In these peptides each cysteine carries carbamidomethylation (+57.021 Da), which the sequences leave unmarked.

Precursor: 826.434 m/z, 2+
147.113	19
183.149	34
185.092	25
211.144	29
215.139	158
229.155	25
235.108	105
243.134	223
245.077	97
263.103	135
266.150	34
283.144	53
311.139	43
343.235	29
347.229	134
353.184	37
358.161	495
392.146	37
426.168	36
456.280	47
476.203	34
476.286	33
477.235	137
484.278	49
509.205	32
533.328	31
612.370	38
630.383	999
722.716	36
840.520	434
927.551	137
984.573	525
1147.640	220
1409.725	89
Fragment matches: 147.11 [y(1) +K], 347.23 [y(3) +SL], 533.33 [y(5) +SV], 630.38 [y(6) +P], 840.52 [y(8) +PI], 927.55 [y(9) +S], 984.57 [y(10) +G], 1147.64 [y(11) +Y], 1409.73 [y(13) +DF], 243.13 [b(2) +LE], 358.16 [b(3) +D], 612.37 [y(6)-H2O], 484.28 [y(10)-NH3²⁺], 215.14 [a(2)], 183.15 [internal PI-CO], 185.09 [internal SP], 211.14 [internal PI], 235.11 [internal DF-CO], 245.08 [internal ED], 263.10 [internal DF], 283.14 [internal FY-CO], 311.14 [internal FY], 392.15 [internal EDF], 426.17 [internal DFY]
Assignment: LEDFYGSPIPSVSLK
Confidence: 99%
Monoisotopic mass: 1650.8505 Da
Protein: Adhesion G protein-coupled receptor E5 (Adgre5, Q9Z0M6)

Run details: Enzyme field: none; sample not digested. Source instrument: Q Exactive.